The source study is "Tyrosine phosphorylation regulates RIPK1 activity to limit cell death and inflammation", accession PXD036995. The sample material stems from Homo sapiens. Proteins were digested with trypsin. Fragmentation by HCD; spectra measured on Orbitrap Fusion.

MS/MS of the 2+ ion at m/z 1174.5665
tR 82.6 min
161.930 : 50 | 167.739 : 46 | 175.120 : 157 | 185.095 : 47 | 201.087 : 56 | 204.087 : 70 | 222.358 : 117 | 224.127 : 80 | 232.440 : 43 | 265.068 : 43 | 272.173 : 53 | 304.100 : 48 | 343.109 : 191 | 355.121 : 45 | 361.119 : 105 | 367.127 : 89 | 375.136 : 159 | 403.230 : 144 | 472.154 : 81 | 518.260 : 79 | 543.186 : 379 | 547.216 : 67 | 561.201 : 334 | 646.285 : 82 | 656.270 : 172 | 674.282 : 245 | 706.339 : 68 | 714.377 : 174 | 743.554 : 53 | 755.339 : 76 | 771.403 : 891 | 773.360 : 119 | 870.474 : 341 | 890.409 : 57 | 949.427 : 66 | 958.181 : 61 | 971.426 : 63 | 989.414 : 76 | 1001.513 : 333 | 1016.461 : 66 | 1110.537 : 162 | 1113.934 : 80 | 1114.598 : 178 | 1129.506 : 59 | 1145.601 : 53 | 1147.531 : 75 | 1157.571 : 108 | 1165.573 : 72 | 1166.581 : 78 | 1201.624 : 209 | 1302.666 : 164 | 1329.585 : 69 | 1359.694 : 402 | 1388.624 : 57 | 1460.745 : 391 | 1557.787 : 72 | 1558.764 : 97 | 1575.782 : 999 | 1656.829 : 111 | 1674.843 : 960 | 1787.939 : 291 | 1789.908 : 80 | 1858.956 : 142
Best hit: E(+14.02)GC(+57.02)EAIVDTGTSLMVGPVDEVR
Probability correct: 0.90
Formula: C97H162N26O37S2 | Calculated mass: 2347.1036 Da | Precursor mass error: +6.3 ppm | Intensity explained: 80% | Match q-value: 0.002 | Protein: Cathepsin D (CTSD, P07339) | Position in protein: 288-309 | Taxon: Homo sapiens
What each peak is: 1575.782 -> y15 | 1674.843 -> y16 | 771.403 -> y7 | 1359.694 -> y13 | 1460.745 -> y14 | 543.186 -> b5-H2O | 870.474 -> y8 | 561.201 -> b5 | 1001.513 -> y9 | 1787.939 -> y17 | 674.282 -> b6 | 1201.624 -> y11 | 343.109 -> b3-H2O | 1114.598 -> y10 | 714.377 -> y6 | 656.270 -> b6-H2O | 1302.666 -> y12 | 175.120 -> y1 | 403.230 -> y3 | 1858.956 -> y18 | 773.360 -> b7 | 1656.829 -> y16-H2O | 361.119 -> b3 | 1558.764 -> y15-NH3 | 646.285 -> a6 | 472.154 -> b4-H2O | 518.260 -> y4 | 989.414 -> b9 | 755.339 -> b7-H2O | 1165.573 -> parent-H2O^2 | 1557.787 -> y15-H2O | 1329.585 -> b13-H2O | 971.426 -> b9-H2O | 201.087 -> b2